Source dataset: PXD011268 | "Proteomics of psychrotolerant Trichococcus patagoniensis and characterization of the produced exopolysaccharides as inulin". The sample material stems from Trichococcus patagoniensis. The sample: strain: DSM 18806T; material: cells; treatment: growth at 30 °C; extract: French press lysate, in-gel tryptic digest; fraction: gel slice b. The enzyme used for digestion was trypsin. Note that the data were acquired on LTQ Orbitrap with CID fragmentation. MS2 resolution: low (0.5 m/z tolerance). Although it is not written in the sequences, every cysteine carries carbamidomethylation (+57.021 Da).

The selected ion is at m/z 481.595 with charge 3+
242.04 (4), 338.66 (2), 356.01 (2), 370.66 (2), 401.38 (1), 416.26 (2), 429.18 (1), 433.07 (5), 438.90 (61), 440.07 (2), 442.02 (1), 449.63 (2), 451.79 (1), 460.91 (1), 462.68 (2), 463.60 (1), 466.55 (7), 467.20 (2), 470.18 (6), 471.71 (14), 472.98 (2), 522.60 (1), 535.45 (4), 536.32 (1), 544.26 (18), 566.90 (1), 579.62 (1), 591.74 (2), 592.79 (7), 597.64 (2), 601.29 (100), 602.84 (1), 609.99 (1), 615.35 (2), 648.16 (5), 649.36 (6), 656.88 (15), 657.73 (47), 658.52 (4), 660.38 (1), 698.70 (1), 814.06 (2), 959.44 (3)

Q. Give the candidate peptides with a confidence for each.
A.
- GAINQQTDAAGLRK: confident

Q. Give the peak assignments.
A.
| m/z | ion |
|---|---|
| 544.26 | y5 |
| 959.44 | y9 |
| 601.29 | y11 2+ |
| 657.73 | y12 2+ |
| 438.90 | y12 3+ |
| 462.68 | y13 3+ |
| 242.04 | b3 |
| 535.45 | y10-H2O 2+ |
| 467.20 | b5-NH3 |
| 471.71 | y9-NH3 2+ or y9-H2O 2+ |

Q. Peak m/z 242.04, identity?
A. At m/z 242.04 the ion is b3, which denotes the first 3 residues (GAI), charge 1+.

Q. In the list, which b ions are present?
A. b3.

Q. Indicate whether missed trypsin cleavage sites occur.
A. The enzyme failed to cut after R13, giving a count of 1.

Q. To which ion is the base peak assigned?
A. m/z 601.29 = y11 2+; the last 11 residues (NQQTDAAGLRK), charge 2+.